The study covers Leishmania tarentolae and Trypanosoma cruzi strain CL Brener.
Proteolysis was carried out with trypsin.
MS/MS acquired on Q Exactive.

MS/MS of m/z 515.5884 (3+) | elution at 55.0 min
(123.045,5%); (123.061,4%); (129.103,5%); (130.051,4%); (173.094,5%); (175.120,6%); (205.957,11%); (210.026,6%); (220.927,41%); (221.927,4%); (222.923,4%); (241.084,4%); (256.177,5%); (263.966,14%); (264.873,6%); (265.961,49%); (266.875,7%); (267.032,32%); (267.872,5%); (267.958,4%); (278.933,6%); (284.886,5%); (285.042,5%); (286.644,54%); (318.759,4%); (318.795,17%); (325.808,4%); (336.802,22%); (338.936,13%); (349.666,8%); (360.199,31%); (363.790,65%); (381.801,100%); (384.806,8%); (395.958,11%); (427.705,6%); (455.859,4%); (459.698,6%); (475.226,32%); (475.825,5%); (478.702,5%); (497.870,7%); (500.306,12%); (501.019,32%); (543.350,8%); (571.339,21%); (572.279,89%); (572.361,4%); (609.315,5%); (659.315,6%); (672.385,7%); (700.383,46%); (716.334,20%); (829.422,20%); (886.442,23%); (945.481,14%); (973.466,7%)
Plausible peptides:
1. VRLMAEEGSPDANR [99%]
Modifications: none
Formula: C62H105N21O23S
Theoretical neutral mass: 1543.7413 Da
Precursor error: +1.3 ppm
Intensity explained: 43%
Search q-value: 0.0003
Precursor neutral mass: 1543.743 Da
Residues whose order the peaks leave open: V1-R2, L3-M4, A12-N13
Peak identities:
| m/z | ion |
|---|---|
| 175.120 | y1 |
| 256.177 | b2 |
| 286.644 | y5++ |
| 349.666 | y7-H2O++ |
| 360.199 | y3 |
| 475.226 | y4 |
| 478.702 | y9-H2O++ |
| 500.306 | b4 |
| 571.339 | b5 |
| 572.279 | y5 |
| 659.315 | y6 |
| 672.385 | a6 |
| 700.383 | b6 |
| 716.334 | y7 |
| 829.422 | b7 |
| 886.442 | b8 |
| 945.481 | a9 |
| 973.466 | b9 |